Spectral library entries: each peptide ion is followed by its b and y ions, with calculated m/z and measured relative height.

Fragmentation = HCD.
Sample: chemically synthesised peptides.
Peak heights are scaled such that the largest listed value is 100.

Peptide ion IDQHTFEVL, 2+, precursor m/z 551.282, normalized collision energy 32
132.1019 56 y1
229.1183 8 b2
231.1703 22 y2
357.1768 2 b3
371.6796 2 b6^2+
436.2009 7 b7^2+
494.2358 17 b4
595.2834 26 b5
742.3519 24 b6
745.3879 2 y6
871.3945 100 b7
970.4629 14 b8
988.4734 3 y8

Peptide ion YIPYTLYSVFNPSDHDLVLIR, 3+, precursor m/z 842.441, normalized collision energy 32
175.1190 19 y1
277.1547 26 b2
288.2030 8 y2
374.2074 2 b3
401.2871 20 y3
433.2664 6 y7^2+
490.7798 3 y8^2+
500.3555 8 y4
534.2958 5 y9^2+
582.8222 54 y10^2+
613.4396 28 y5
638.3184 16 b5
639.8437 24 y11^2+
713.3779 33 y12^2+
728.4665 15 y6
751.4025 3 b6
762.9121 14 y13^2+
806.4281 46 y14^2+
865.5254 34 y7
887.9598 54 y15^2+
944.5018 18 y16^2+
980.5524 12 y8
995.0256 34 y17^2+
1067.5844 20 y9
1076.5573 10 y18^2+
1125.0837 19 y19^2+
1164.6372 100 y10
1278.6801 33 y11
1425.7485 35 y12
1524.8169 8 y13
1611.8489 11 y14
1774.9122 6 y15
1887.9963 1 y16

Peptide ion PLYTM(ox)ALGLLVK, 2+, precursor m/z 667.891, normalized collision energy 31
147.1128 69 y1
211.1441 100 b2
246.1812 14 y2
359.2653 12 y3
374.2074 11 b3
529.3708 34 y5
642.4549 12 y6
713.4920 17 y7
860.5274 13 y8
863.4332 14 b8
961.5751 41 y9
976.5172 16 b9
1124.6384 89 y10
1237.7224 14 y11

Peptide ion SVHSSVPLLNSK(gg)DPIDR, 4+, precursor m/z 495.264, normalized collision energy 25
175.1190 11 y1
187.1077 1 b2
250.6450 32 y4^2+
290.1459 20 y2
299.1532 4 b6^2+
308.1585 3 y5^2+
324.1666 6 b3
347.6796 48 b7^2+
391.2070 4 y9^3+
403.2299 9 y3
404.2216 11 b8^2+
411.1987 8 b4
429.2274 8 y6^2+
455.2491 5 b12^3+
460.7636 5 b9^2+
461.2527 78 y11^3+
472.7434 30 y7^2+
498.2307 23 b5
500.2827 98 y4
529.7649 54 y8^2+
586.3069 65 y9^2+
597.2991 61 b6
615.3097 43 y5
642.8489 24 y10^2+
682.3701 4 b12^2+
691.3754 100 y11^2+
694.3519 4 b7
739.8835 3 b13^2+
807.4359 36 b8
857.4476 8 y6
920.5200 3 b9
944.4796 12 y7
1058.5225 8 y8
1171.6066 3 y9

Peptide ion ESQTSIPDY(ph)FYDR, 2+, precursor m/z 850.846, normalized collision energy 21
345.1405 2 b3
446.1881 4 b4
533.2202 4 b5
600.2776 3 y4
646.3043 12 b6
742.8083 4 y11^2+
843.3073 2 y5
958.3342 1 y6
1055.3870 100 y7
1168.4711 13 y8
1255.5031 8 y9
1356.5508 5 y10

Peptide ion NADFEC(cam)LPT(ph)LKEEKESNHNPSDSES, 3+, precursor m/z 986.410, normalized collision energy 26
186.0873 11 b2
301.1143 6 b3
448.1827 2 b4
577.2253 4 b5
621.2362 7 y6
735.2792 2 y7
850.3400 3 b7
858.8690 3 y15^2+
915.4110 4 y16^2+
986.4239 100 b16^2+
1054.4445 15 y18^2+
1110.9865 4 y19^2+
1111.9749 2 b18^2+
1168.9963 6 b19^2+
1191.0018 8 y20^2+
1255.5231 7 y21^2+
1329.0573 6 y22^2+
1386.5708 8 y23^2+

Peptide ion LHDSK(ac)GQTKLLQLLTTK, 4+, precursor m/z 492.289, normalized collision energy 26
147.1128 3 y1
231.6497 1 y4^2+
248.1605 3 y2
251.1503 4 b2
288.1918 3 y5^2+
312.1610 1 b5^2+
340.6718 2 b6^2+
349.2082 12 y3
366.1772 2 b3
455.2249 1 b8^2+
462.2922 14 y4
519.2723 3 b9^2+
575.3763 17 y5
575.8144 16 b10^2+
579.8765 5 y10^2+
618.3546 100 y16^3+
632.3564 14 b11^2+
643.9058 1 y11^2+
672.4165 10 y12^2+
696.3857 13 b12^2+
703.4349 3 y6
752.9277 5 b13^2+

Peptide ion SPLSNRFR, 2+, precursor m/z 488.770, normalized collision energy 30
175.1190 79 y1
185.0921 74 b2
296.6693 4 y4^2+
298.1761 23 b3
322.1874 23 y2
340.1854 14 y5^2+
385.2082 6 b4
396.7274 26 y6^2+
401.7140 3 b7^2+
445.2538 100 y7^2+
592.3314 10 y4
655.3522 27 b6
679.3634 31 y5
792.4475 20 y6
802.4206 24 b7

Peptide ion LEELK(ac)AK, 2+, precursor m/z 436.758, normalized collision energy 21
147.1128 2 y1
218.1499 4 y2
243.1339 53 b2
372.1765 7 b3
380.2160 2 y6^2+
388.2554 9 y3
485.2606 1 b4
501.3395 15 y4
630.3821 100 y5
655.3661 1 b5
759.4247 36 y6

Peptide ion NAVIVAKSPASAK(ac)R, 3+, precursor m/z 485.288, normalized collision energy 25
175.1190 1 y1
186.0873 22 b2
285.1557 34 b3
336.1954 6 y6^2+
379.7114 2 y7^2+
398.2398 5 b4
416.2616 1 y3
443.7589 7 y8^2+
479.2774 20 y9^2+
497.3082 1 b5
503.2936 7 y4
519.8007 1 b11^2+
528.8116 43 y10^2+
574.3307 3 y5
585.3537 100 y11^2+
634.8879 60 y12^2+
670.4064 4 y13^2+
671.3835 18 y6
758.4155 19 y7
783.4723 1 b8
886.5105 3 y8
957.5476 3 y9